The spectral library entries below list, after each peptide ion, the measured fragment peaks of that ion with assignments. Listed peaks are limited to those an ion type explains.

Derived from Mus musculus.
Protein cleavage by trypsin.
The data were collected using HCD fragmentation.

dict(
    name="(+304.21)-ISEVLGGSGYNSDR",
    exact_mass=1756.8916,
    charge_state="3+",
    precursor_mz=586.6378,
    mz_values=[136.076,143.118,145.061,158.092,171.113,175.119,184.072,185.165,202.082,213.160,228.134,290.146,305.214,327.646,377.178,390.304,390.667,399.672,418.299,419.178,422.167,447.688,474.194,487.321,491.221,504.230,505.331,513.236,606.379,616.363,634.373,654.284,694.279,705.447,711.306,715.432,733.442,780.328,798.338,818.533,837.348,838.340,846.526,855.359,894.369,903.547,912.380,960.566,1007.454,1025.464],
    intensity_values=[11,1,2,2,4,20,3,2,3,1,2,2,2,1,6,3,2,1,15,2,1,2,3,5,16,1,8,1,7,6,92,11,1,8,28,4,100,1,13,1,2,1,11,27,10,3,84,1,3,13],
    assignment=["immonium Y","internal LG-CO","internal GS","y1-NH3","internal LG","y1","internal NS-H2O","internal VL-CO","internal NS","internal VL","internal LGG","y2","tag ion","y5 2+","y3","a1","y7-H2O 2+","y7 2+","b1","y8-H2O 2+","internal SGYN","y9-H2O 2+","y4-NH3","b2-H2O","y4","y10-H2O 2+","b2","y10 2+","a3","b3-H2O","b3","y5","y6-NH3","a4","y6","b4-H2O","b4","y7-H2O","y7","a5","y8-H2O","y8-NH3","b5","y8","y9-H2O","b6","y9","b7","y10-H2O","y10"]
)
Estimated confidence: secure, 99%

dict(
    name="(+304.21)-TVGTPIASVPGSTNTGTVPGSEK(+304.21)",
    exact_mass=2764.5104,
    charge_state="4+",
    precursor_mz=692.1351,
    mz_values=[155.082,183.150,211.145,216.099,224.104,242.114,282.182,305.215,343.162,369.215,371.157,402.234,406.263,411.239,451.322,457.206,460.774,505.332,558.254,562.354,580.365,635.407,645.391,663.401,667.397,706.408,724.419,803.461,809.427,818.432,821.469,845.544,873.540,920.541,944.577,1013.598,1021.590,1031.609,1078.610,1102.683,1112.667,1130.678,1179.658],
    intensity_values=[7,13,5,1,2,6,5,1,2,2,2,5,4,44,13,4,2,5,3,6,7,3,13,56,9,1,16,4,5,28,100,1,9,5,6,28,2,8,4,2,12,16,2],
    assignment=["internal PG","internal PI-CO","internal PI","internal TN","internal PGS-H2O","internal PGS","internal PIA","tag ion","internal PGST","internal GTPI","internal PGSE","y5-H2O 2+","b1","y5 2+","y1","internal PGSTN","y6 2+","b2","internal PGSTNT","b3","y2","a4","b4-H2O","b4","y3","y4-H2O","y4","y5-H2O","y14-H2O 2+","y14 2+","y5","a6","b6","y6","b7","b8-H2O","y7","b8","y8","a9","b9-H2O","b9","y9"]
)
Estimated confidence: secure, 99%

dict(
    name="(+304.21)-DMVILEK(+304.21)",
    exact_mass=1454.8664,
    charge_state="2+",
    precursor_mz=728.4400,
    mz_values=[305.215,420.241,451.320,551.283,580.365,622.355,650.350,693.447,719.437,763.434,806.530,876.518,905.599,1005.560,1036.641],
    intensity_values=[23,51,73,30,36,14,57,51,8,100,45,38,12,31,26],
    assignment=["tag ion","b1","y1","b2","y2","a3","b3","y3","p-H2O 2+","b4","y4","b5","y5","b6","y6"]
)
Estimated confidence: secure, 99%

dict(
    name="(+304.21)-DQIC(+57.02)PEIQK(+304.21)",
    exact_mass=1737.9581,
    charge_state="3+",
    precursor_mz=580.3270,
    mz_values=[199.108,227.103,242.150,258.091,281.679,290.193,305.215,340.187,346.735,387.134,420.242,450.779,451.320,459.783,468.245,500.217,520.305,539.799,548.300,561.370,562.352,633.390,661.384,692.463,793.420,803.495,804.389,821.415,821.504,900.545,901.534,918.558,1019.513,1047.510,1160.596],
    intensity_values=[20,58,3,4,4,3,17,10,3,11,15,5,80,23,2,3,4,4,63,8,100,15,99,37,16,5,3,93,7,3,3,46,4,30,4],
    assignment=["internal PE-CO","internal PE","internal QI","internal C(+57.02)P","y2-NH3 2+","y2 2+","tag ion","internal PEI","y3 2+","internal C(+57.02)PE","b1","y5-H2O 2+","y1","y5 2+","internal PEIQ","internal IC(+57.02)PE","a2","y6 2+","b2","y2-H2O","y2-NH3","a3","b3","y3","a4","y4-H2O","b4-NH3","b4","y4","y5-H2O","y5-NH3","y5","a6","b6","b7"]
)
Estimated confidence: secure, 99%